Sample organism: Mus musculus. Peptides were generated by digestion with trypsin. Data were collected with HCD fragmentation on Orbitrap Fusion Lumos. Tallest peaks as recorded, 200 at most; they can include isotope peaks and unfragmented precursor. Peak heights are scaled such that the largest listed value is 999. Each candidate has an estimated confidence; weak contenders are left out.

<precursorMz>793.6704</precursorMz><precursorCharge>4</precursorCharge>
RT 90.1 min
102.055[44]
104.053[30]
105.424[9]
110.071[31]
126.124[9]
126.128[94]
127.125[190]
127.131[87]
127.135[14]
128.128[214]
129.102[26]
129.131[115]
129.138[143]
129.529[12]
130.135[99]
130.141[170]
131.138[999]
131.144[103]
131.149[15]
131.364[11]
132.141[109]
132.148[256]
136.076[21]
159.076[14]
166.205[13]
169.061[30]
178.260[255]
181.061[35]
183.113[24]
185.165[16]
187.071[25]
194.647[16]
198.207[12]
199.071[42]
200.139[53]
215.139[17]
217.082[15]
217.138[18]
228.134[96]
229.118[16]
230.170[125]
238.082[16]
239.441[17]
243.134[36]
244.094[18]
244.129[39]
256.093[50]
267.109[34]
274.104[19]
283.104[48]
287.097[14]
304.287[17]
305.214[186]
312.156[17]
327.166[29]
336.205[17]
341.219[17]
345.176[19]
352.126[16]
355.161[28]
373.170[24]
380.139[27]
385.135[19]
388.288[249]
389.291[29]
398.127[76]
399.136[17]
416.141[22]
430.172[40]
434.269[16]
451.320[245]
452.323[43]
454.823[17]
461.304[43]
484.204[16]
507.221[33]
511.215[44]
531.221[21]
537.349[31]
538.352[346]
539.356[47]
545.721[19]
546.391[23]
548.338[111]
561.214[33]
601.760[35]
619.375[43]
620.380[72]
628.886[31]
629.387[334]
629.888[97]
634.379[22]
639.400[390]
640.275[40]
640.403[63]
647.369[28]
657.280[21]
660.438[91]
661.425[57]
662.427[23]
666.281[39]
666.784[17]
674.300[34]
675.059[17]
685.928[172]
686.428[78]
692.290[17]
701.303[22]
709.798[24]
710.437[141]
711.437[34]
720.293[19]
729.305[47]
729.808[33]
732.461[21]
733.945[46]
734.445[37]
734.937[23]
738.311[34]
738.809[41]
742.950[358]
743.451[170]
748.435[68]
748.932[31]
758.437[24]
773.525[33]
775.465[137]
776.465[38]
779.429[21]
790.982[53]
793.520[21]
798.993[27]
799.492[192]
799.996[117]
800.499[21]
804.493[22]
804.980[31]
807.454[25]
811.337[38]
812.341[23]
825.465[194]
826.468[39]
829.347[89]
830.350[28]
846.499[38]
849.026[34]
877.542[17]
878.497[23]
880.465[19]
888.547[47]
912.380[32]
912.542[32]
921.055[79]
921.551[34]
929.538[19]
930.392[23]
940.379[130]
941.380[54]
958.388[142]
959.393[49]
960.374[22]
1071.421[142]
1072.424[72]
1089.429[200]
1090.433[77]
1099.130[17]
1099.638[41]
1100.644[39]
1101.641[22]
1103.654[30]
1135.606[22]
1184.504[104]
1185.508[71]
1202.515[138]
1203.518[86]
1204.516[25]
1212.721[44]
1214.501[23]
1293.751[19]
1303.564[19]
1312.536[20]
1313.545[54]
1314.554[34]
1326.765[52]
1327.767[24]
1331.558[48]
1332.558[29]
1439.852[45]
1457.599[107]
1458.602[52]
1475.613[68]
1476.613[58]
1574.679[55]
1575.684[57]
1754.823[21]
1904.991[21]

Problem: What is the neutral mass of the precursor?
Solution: First m/z − 1.00728, then × 4: 3170.652 Da.

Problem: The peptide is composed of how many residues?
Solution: Peptide length = 23 residues.

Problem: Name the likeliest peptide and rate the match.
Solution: {"EGNDLYHEMIESGVINLK[TMTpro]DATSK[TMTpro]": "very strong, 99%"}

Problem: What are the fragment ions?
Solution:
reporter ion	131.138
y3	639.400
y8 2+	742.950
y2	538.352
y6 2+	629.387
reporter ion	132.148
y1	451.320
reporter ion	128.128
b9	1089.429
y5	825.465
y9 2+	799.492
reporter ion	127.125
tag ion	305.214
y7 2+	685.928
reporter ion	130.141
y8 2+ isotope	743.451
reporter ion	129.138
b9-H2O	1071.421
b8	958.388
y4	710.437
b10	1202.515
int(NLK[TMTpro]D)	775.465
b8-H2O	940.379
y9 2+ isotope	799.996
reporter ion	129.131
int(K[TMTpro]D)	548.338
reporter ion	132.141
b13-H2O	1457.599
b10-H2O	1184.504
reporter ion	131.144
reporter ion	130.135
y6 2+ isotope	629.888
int(IN)	228.134
reporter ion	126.128
int(NLK[TMTpro])	660.438
b7	829.347
reporter ion	127.131
b10 isotope	1203.518
y12 2+	921.055
y7 2+ isotope	686.428
b9 isotope	1090.433
b4-H2O	398.127
y6-H2O 2+	620.380
b9-H2O isotope	1072.424
b10-H2O isotope	1185.508
b13	1475.613
y3 isotope	640.403
b13 isotope	1476.613
int(LK[TMTpro]D)	661.425
b14 isotope	1575.684
b14	1574.679
b8-H2O isotope	941.380
b11-H2O	1313.545
y9-NH3 2+	790.982
int(IN-CO)	200.139
b13-H2O isotope	1458.602
int(ESG-H2O)	256.093
b8 isotope	959.393
b11	1331.558
b3-H2O	283.104
y2 isotope	539.356
b13-H2O 2+	729.305
y8-H2O 2+	733.945
b5-H2O	511.215
a1	102.055
int(K[TMTpro]DA)	619.375
y1 isotope	452.323
int(ES-H2O)	199.071
y15-NH3 2+ isotope	1099.638
b13 2+ isotope	738.809
int(YHE)	430.172
int(SGV)	244.129
y5 isotope	826.468
b11 2+	666.281
int(NLK[TMTpro]D) isotope	776.465
b7-H2O	811.337
y8-H2O 2+ isotope	734.445
int(IE)	243.134
b10 2+	601.760
int(HE)	267.109
y4 isotope	711.437
y10 2+	849.026
y12 2+ isotope	921.551
b13 2+	738.311
b11-H2O isotope	1314.554
b13-H2O 2+ isotope	729.808
int(YHEM)	561.214
int(INLK[TMTpro])	773.525
y12-NH3 2+	912.542
imm(H)	110.071
b2-H2O	169.061
imm(M)	104.053
b11 isotope	1332.558
b7 isotope	830.350
b10 2nd isotope	1204.516
y5-H2O	807.454
b2	187.071
b12 2+	709.798
int(ESGV)	373.170
a8	930.392
int(LK[TMTpro])	546.391
int(LK[TMTpro]D) isotope	662.427
b7-H2O isotope	812.341
b4	416.141
y9 2+ 2nd isotope	800.499
b11-H2O 2+	657.280
imm(Y)	136.076
int(LK[TMTpro]DA)	732.461
int(ESG)	274.104
a11	1303.564
y15-NH3 2+	1099.130
int(IE-CO)	215.139
b11 2+ isotope	666.784
y11 2+	877.542
b6	692.290
int(INL)	341.219
int(DL)	229.118
int(ES)	217.082
reporter ion	131.149
int(GND)	287.097
reporter ion	127.135
a2	159.076
reporter ion	126.124

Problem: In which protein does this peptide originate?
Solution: ATP synthase F(1) complex catalytic subunit beta, mitochondrial (Atp5f1b, P56480), residues 242 to 264.

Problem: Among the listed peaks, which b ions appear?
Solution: b2, b4, b6, b7, b8, b9, b10, b11, b12, b13 and b14.